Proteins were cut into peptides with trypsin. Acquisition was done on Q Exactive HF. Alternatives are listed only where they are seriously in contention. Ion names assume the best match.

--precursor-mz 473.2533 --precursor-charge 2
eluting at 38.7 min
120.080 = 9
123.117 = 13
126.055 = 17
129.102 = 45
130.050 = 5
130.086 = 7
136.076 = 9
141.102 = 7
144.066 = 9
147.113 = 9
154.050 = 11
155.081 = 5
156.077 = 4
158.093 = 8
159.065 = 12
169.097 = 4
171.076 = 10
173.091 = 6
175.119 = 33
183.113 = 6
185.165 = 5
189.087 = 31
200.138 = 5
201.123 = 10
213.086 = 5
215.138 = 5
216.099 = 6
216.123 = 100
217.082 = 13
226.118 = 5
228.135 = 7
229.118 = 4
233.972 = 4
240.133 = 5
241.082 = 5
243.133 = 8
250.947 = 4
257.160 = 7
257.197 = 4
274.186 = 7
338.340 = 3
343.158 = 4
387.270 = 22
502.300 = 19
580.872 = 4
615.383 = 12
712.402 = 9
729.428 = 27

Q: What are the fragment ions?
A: 175.119: y1, 189.087: a2, 729.428: y6, 387.270: y3, 502.300: y4, 217.082: b2, 615.383: y5, 712.402: y6-17, 158.093: y1-17, 274.186: y2, 257.160: y2-17

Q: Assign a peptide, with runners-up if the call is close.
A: SENLDIVR (confidence 99%)